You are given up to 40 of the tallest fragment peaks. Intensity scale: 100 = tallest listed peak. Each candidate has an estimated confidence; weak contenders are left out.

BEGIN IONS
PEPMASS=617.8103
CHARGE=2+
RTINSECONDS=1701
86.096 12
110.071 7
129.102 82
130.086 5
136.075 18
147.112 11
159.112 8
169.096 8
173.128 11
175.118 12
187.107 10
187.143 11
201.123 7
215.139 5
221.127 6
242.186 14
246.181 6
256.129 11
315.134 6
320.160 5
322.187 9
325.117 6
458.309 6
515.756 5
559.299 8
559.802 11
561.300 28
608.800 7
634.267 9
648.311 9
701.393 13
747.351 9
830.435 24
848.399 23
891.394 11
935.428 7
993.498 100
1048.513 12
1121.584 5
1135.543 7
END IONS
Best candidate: VSSLTIDEENK (99%)
Modifications: none; Chemical formula: C51H87N13O22; Calculated mass: 1233.6089 Da; Bond coverage: 6 of 10; Protein's organism: Prevotella intermedia; Measured neutral mass: 1233.606 Da; Stretches of unproven order: S3-L4, D7-N10
Interpreted peaks: 86.096 is imm(L/I), 129.102 is y1-H2O, 130.086 is y1-NH3, 147.112 is y1, 159.112 is a2, 169.096 is b2-H2O, 187.107 is b2, 256.129 is b3-H2O, 515.756 is y9-H2O^2, 608.800 is prec-H2O^2, 634.267 is y5, 747.351 is y6, 848.399 is y7, 1048.513 is y9, 1135.543 is y10

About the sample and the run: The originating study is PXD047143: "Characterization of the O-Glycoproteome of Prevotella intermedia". Source organism: Prevotella intermedia ATCC 25611 = DSM 20706. Conditions of this sample: strain: ATCC 25611. The digesting enzyme was trypsin. Spectrometer: Orbitrap Fusion Lumos.